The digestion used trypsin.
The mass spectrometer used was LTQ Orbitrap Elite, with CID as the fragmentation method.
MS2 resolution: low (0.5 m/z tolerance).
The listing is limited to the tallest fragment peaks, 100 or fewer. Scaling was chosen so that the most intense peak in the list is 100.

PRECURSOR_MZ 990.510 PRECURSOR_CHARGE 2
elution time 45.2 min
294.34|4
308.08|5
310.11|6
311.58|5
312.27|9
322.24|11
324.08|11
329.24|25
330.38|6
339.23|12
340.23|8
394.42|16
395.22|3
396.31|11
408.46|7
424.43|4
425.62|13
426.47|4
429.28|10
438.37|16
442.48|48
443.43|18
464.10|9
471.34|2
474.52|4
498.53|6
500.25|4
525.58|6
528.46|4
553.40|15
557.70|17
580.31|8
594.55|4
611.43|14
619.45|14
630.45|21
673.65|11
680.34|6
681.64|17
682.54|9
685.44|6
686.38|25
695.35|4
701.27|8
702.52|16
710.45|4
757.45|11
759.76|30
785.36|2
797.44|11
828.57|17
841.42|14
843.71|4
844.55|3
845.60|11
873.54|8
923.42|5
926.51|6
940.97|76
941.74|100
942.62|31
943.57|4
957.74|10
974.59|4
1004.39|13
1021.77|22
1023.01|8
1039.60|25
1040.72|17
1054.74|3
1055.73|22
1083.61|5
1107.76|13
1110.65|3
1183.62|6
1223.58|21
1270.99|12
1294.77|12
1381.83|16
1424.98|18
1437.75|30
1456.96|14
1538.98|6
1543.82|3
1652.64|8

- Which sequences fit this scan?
  1) VPQLSGQSEIPSAEDLPGR: confident

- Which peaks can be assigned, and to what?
  b3-NH3	308.08
y3-NH3	312.27
y3	329.24
y4-H2O	424.43
b4	438.37
y4	442.48
y4 13C	443.43
y9^2	471.34
b5	525.58
y6	686.38
b7	710.45
y7	757.45
b8	797.44
y16^2	828.57
y9-H2O	923.42
b9	926.51
y18^2	940.97
y9	941.74
y9 13C	942.62
b10	1039.60
b10 13C	1040.72
y10	1054.74
y11	1183.62
b12	1223.58
b13	1294.77
y14-H2O	1437.75
b15	1538.98